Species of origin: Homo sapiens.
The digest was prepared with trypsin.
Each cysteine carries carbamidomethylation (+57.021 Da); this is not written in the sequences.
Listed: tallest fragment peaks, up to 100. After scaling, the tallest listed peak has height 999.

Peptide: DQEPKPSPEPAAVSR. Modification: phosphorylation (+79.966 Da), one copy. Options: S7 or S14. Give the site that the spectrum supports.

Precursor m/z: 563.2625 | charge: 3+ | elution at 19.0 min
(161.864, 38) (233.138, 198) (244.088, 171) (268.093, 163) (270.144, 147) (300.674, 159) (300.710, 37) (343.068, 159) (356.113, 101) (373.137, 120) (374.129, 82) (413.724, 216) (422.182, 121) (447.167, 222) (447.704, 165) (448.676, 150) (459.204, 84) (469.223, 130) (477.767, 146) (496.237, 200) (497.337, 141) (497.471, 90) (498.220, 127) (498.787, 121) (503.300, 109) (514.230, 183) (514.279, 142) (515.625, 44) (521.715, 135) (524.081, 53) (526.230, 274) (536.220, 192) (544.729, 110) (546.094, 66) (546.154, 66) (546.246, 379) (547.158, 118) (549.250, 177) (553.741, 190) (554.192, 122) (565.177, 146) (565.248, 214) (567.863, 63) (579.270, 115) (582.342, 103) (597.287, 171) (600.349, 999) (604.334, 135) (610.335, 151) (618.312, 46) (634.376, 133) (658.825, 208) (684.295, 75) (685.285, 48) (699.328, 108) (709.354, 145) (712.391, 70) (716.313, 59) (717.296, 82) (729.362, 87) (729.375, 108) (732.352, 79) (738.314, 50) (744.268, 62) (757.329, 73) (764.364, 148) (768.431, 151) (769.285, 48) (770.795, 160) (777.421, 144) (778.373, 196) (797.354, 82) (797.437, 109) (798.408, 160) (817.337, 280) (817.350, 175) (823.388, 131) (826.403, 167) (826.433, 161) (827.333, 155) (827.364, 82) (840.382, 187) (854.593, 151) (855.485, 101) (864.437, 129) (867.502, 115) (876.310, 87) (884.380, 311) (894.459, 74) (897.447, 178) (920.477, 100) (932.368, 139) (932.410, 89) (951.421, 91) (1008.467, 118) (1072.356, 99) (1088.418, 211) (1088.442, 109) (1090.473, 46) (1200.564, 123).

site: S7 | peptide: DQEPKPS(ph)PEPAAVSR. Supporting ion data: y8²⁺ at 413.724, y6 at 600.349 and b9 at 1088.418. Fit: S7, not S14.

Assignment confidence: 0.99
Interpreted peaks:
mz,ion
600.35,y6
413.72,y8²⁺
1088.42,b9
778.37,y14-NH3²⁺
244.09,b2
826.43,y8
300.67,y6²⁺
764.36,b7-H3PO4
1200.56,y11-H2O
373.14,b3
544.73,b9²⁺
503.30,y5
729.38,y7
582.34,y6-H2O
356.11,b3-NH3
757.33,b14²⁺
1090.47,y10